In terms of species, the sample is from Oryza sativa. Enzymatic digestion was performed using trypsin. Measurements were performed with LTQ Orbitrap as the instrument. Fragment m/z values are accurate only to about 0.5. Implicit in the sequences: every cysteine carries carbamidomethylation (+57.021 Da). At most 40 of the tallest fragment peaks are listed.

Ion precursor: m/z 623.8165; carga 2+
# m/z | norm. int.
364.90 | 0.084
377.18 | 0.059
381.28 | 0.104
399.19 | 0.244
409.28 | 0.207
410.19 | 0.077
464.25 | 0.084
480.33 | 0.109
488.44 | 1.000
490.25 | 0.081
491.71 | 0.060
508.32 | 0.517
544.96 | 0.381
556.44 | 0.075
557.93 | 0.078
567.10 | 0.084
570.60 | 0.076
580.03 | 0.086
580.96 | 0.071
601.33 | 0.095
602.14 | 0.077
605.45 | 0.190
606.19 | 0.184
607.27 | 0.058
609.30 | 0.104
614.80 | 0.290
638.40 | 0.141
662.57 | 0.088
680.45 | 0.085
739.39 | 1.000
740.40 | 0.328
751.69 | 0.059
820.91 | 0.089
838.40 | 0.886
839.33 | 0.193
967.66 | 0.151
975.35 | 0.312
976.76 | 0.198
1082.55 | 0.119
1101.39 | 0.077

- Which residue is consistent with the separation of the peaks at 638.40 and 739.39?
  The observed gap, 100.99, agrees with the residue mass of threonine (T), 101.05.

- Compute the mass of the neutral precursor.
  1245.618 Da, the result of (m/z minus 1.00728) times 2.

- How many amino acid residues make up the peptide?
  Its length is 12 residues.

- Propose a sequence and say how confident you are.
  SAIHVTAAMSMK (99%)

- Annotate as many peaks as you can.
  y(6) = 638.40 | y(7) +T = 739.39 | y(8) +V = 838.40 | y(9) +H = 975.35 | y(9)²⁺ = 488.44 | y(10)²⁺ +I = 544.96 | b(4) = 409.28 | b(5) +V = 508.32 | b(6) +T = 609.30 | b(7) +A = 680.45 | b(5)-H2O = 490.25 | b(11)-H2O = 1082.55 | a(4) = 381.28 | a(5) = 480.33 | prec-H2O²⁺ = 614.80 | b(4) iso1 = 410.19 | y(7) iso1 = 740.40 | y(8) iso1 = 839.33

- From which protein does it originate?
  Os03g0246800 protein (Os03g0246800, Q0DTH9), residues 929 to 940; number of other genes with the same peptide: 1.

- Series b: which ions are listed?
  b4, b5, b6 and b7.

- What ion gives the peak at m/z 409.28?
  m/z 409.28 is identified as b(4), representing the first 4 residues (SAIH), charge 1+.

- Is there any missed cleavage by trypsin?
  No missed sites.